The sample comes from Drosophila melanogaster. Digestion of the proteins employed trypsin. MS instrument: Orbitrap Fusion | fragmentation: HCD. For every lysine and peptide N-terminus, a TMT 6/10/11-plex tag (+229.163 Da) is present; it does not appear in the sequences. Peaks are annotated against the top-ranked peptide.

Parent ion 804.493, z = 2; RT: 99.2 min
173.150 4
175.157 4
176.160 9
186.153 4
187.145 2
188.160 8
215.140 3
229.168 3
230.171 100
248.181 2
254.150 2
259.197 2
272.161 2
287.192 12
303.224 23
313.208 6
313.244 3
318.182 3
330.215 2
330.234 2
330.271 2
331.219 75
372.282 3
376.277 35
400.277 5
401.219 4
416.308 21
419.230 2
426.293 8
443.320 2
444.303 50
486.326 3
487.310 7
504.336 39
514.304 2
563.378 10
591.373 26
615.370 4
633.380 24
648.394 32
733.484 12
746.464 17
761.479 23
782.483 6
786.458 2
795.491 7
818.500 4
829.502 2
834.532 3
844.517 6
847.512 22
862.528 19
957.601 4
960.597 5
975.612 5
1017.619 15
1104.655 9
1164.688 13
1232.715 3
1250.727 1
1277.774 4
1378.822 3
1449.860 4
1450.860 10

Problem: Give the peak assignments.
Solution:
ion	m/z
internal LT-CO	187.145
internal LT	215.140
cleaved tag	230.171
internal GLT-H2O	254.150
internal GLT	272.161
a1	303.224
internal IFG	318.182
b1	331.219
y1	376.277
a2	416.308
internal FGLT	419.230
b2-H2O	426.293
b2	444.303
y2-H2O	486.326
y2-NH3	487.310
y2	504.336
a3	563.378
b3	591.373
y3-H2O	615.370
y3	633.380
b4	648.394
a5	733.484
y4	746.464
b5	761.479
prec-H2O 2+	795.491
y5-H2O	829.502
a6	834.532
b6-H2O	844.517
y5	847.512
b6	862.528
b7-H2O	957.601
y6	960.597
b7	975.612
y7	1017.619
b8	1104.655
y8	1164.688
b9	1232.715
y9	1277.774

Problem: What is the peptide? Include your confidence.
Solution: TIFGLTLEQK
Match probability: 99%

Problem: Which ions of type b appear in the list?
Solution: b1, b2, b3, b4, b5, b6, b7, b8 and b9.

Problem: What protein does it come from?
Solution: Bifunctional purine biosynthesis protein ATIC (BEST:GH11240, Q9VC18), residues 378 to 387 (not unique: other genes encoding it, 1).

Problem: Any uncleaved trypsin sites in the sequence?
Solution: None were missed.

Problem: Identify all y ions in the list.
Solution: y1, y2, y3, y4, y5, y6, y7, y8 and y9.